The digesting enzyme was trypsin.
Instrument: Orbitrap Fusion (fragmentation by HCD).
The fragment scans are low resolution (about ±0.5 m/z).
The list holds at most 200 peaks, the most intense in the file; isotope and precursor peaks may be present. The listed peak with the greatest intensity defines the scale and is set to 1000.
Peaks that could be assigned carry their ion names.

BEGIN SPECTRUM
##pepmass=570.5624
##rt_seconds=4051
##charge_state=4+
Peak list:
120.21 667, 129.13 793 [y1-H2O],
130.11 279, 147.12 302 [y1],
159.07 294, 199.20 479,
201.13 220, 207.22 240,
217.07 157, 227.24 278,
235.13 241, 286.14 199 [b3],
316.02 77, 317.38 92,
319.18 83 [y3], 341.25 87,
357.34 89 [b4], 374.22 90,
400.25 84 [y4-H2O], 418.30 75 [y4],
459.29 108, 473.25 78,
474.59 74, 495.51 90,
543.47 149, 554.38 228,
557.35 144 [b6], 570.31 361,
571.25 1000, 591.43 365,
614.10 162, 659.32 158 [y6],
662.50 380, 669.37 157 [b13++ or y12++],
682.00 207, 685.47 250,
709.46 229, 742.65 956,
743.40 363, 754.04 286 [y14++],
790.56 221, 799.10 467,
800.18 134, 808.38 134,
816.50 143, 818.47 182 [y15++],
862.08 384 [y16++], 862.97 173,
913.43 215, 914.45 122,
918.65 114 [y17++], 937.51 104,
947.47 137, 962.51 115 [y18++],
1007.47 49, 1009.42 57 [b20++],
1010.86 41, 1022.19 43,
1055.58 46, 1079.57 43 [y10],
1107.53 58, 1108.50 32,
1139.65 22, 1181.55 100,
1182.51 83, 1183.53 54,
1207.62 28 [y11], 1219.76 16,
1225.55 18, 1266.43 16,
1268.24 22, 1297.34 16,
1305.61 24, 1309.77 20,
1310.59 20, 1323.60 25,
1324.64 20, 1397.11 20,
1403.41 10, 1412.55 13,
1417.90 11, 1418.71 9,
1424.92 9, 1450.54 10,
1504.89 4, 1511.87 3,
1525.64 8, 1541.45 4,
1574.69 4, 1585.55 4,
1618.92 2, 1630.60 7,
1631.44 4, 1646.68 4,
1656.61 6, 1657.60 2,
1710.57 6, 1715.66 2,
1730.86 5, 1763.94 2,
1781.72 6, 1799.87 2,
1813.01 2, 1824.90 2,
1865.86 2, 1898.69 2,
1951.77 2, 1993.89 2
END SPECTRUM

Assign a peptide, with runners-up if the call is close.
LGDASLSEGLEQHLLGLKVGDK 99%

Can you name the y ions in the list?
y1, y3, y4, y6, y10, y11, y14, y15, y16, y17 and y18.

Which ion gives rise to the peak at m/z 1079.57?
m/z 1079.57, ion y10, the last 10 residues (HLLGLKVGDK), charge 1+.

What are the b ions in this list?
b3, b4, b6 and b20.